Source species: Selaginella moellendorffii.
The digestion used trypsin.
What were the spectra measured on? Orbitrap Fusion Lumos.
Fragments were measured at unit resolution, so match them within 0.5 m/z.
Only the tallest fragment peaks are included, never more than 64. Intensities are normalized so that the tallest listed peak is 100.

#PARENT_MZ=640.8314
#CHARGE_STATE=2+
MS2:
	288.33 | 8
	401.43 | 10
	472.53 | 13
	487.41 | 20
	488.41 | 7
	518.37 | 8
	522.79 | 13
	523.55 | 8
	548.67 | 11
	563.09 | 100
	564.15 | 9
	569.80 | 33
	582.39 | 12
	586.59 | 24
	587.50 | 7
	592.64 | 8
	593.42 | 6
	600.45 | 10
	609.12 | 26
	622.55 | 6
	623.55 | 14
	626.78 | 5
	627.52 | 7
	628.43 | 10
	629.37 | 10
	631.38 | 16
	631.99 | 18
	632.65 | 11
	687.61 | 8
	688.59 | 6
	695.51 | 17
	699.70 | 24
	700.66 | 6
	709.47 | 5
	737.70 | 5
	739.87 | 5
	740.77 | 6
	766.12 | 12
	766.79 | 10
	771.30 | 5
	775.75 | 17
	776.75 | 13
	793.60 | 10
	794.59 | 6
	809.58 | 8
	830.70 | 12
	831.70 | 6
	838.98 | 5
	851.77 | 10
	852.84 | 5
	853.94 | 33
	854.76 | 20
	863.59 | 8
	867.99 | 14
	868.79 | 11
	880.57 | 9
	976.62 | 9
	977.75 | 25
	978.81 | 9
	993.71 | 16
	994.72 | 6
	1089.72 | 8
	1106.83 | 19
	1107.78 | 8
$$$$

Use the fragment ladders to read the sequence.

The precursor at m/z 640.8314, charge 2+, has a neutral mass of 1279.648 Da.

The y series goes from the C-terminus, and its starting value is water plus a proton (19.018):
y2 288.33: +269.31 = a gap that fits L/I + R (order open)
y3 401.43: +113.10 = L/I
y4 472.53: +71.10 = A
y5 586.59: +114.06 = N
y6 699.70: +113.11 = L/I
y7 830.70: +131.00 = M
y8 977.75: +147.05 = tentatively F, or M(+15.99)
Spacing between the final y ion and MH+: 302.91 = a gap that fits F + R, or M(+15.99) + R (order open)

b ions, from the N-terminus, starting at a proton (1.007):
b ion 582.39: +581.38 = a stretch that the mass alone does not identify
b ion 695.51: +113.12 = L/I
b ion 809.58: +114.07 = N
b ion 880.57: +70.99 = A
b ion 993.71: +113.14 = L/I
b ion 1106.83: +113.12 = L/I
Taking water and the last b ion from MH+ leaves 155.81 = R

Combined: <302.91><147.05>MLNALLR. These steps give only the mass of each gap. L is written for L/I.

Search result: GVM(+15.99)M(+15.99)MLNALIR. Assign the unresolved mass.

302.91: GVM(+15.99), 303.125 by calculation
147.05: M(+15.99), 147.035 by calculation
Whole peptide: calculated 1279.645 Da, measured 1279.648.

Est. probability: 90%
Other candidates: GVM(+15.99)MM(+15.99)LNALIR (5%)
Fragment matches for the leading candidate: y2+ = 288.33, y3+ = 401.43, y4+ = 472.53, y9++ = 563.09, b5+ = 582.39, y5+ = 586.59, y5+ M+1 = 587.50, precursor-H2O++ = 631.99, b6+ = 695.51, y6+ = 699.70, y6+ M+1 = 700.66, b7+ = 809.58, y7+ = 830.70, y7+ M+1 = 831.70, b8-NH3+ = 863.59, b8+ = 880.57, b9-NH3+ = 976.62, y8+ = 977.75, y8+ M+1 = 978.81, b9+ = 993.71, b9+ M+1 = 994.72, b10-NH3+ = 1089.72, b10+ = 1106.83